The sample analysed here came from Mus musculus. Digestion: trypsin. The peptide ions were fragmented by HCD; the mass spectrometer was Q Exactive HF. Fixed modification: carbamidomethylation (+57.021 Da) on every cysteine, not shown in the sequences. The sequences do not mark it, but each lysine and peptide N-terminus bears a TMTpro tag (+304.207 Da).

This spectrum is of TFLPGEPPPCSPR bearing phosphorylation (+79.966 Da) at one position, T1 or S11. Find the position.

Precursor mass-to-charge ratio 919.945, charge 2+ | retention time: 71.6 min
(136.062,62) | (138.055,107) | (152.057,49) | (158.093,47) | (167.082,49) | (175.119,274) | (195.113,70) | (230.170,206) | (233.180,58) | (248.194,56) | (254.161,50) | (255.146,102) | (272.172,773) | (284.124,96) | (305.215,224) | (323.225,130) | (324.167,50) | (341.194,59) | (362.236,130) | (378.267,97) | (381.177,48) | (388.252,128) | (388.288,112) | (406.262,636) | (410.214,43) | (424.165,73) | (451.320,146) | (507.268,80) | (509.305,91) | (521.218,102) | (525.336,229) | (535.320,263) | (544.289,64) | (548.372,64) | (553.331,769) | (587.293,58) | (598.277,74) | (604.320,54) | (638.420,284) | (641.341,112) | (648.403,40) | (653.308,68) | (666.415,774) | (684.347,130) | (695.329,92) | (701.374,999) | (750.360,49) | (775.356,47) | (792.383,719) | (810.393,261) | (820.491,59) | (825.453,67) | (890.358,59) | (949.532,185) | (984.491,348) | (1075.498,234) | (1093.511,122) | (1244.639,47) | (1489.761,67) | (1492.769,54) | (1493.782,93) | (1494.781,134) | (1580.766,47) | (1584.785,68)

Judged by b1 at 406.262, b2 at 553.331 and b3 at 666.415, the fit is to S11 and not to T1. Localized to S11: TFLPGEPPPCS[Phospho]PR.

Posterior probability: 0.99
Interpreted peaks:
ion	m/z
b3	666.42
y2	272.17
b2	553.33
y7-H3PO4	792.38
b1	406.26
a3	638.42
y1	175.12
b2-H2O	535.32
y10-H3PO4	1075.50
a2	525.34
cleaved tag	305.22
b6	949.53
y2-NH3	255.15
a1	378.27
int PGE	284.12
y6-H3PO4	695.33
y5-H3PO4	598.28
int PP	195.11
y3-H3PO4	341.19
b5	820.49
y7	890.36
y2-H2O	254.16
int PGEP	381.18
y1-NH3	158.09
b3-H2O	648.40